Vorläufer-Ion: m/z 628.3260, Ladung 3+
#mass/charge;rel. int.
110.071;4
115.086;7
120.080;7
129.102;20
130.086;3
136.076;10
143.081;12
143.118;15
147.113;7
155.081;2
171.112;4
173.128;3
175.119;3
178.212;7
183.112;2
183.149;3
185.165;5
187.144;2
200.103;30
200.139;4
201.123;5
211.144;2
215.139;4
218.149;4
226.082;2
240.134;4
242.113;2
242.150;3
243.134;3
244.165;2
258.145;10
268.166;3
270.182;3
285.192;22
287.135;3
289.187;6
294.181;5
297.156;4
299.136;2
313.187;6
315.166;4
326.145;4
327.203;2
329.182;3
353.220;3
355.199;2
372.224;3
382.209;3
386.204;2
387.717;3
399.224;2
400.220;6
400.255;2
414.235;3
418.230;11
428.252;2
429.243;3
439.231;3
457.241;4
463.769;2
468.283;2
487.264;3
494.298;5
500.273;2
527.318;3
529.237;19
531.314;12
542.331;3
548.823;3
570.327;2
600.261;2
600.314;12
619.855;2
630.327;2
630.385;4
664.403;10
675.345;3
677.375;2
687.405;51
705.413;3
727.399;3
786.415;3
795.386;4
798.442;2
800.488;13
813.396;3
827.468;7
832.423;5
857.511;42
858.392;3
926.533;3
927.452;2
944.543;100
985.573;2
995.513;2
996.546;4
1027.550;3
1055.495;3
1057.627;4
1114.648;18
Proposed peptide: unidentified

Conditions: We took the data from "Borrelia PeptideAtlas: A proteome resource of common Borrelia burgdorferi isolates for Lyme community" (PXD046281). The specimen is from Borreliella burgdorferi. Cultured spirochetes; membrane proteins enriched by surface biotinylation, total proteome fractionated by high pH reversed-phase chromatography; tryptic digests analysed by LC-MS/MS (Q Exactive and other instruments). The sample: run type: fraction series; strain: B31-5A4; extract: total proteome, high pH reversed-phase fractionation; fraction: fraction 5.